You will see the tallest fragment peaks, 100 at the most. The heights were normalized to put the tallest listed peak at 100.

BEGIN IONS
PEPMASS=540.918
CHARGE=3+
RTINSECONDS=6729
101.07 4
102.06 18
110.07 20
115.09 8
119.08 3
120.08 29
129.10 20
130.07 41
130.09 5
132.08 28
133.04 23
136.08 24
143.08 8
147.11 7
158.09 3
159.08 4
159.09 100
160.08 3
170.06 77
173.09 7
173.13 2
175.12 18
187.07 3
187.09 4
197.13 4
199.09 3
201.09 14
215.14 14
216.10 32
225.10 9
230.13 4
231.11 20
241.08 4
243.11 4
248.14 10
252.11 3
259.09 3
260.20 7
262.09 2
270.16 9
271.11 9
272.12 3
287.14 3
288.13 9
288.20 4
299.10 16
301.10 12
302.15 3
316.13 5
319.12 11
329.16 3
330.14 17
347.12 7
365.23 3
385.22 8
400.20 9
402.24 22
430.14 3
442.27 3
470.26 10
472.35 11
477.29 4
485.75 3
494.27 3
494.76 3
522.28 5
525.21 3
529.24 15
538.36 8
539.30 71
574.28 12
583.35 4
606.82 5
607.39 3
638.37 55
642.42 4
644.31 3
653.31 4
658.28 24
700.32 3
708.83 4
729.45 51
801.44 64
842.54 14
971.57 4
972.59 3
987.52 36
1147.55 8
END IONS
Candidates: {"WEGTC(+57.02)WYVHNLR": 0.99}
Theoretical neutral mass: 1619.7303 Da | Explained intensity: 47% | Cleavages seen: 9 of 11 | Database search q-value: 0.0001 | Precursor neutral mass: 1619.732 Da
Assignments: 102.06 [immonium E], 110.07 [immonium H], 133.04 [immonium C(cam)], 136.08 [immonium Y], 158.09 [y1-NH3], 159.08 [int(GT)], 159.09 [immonium W], 175.12 [y1], 187.07 [int(EG)], 252.11 [int(HN)], 262.09 [int(TC(+57.02))], 270.16 [y4 2+], 288.13 [a2], 288.20 [y2], 316.13 [b2], 347.12 [int(C(+57.02)W)], 385.22 [y3-NH3], 400.20 [int(YVH)], 402.24 [y3], 485.75 [y7-NH3 2+], 494.27 [y7 2+], 522.28 [y4-NH3], 539.30 [y4], 574.28 [y8 2+], 638.37 [y5], 644.31 [y10-H2O 2+], 653.31 [y10 2+], 708.83 [y11-H2O 2+], 801.44 [y6], 987.52 [y7], 1147.55 [y8]

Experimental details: The peptides come from proteins digested with trypsin. These spectra were measured on Q Exactive.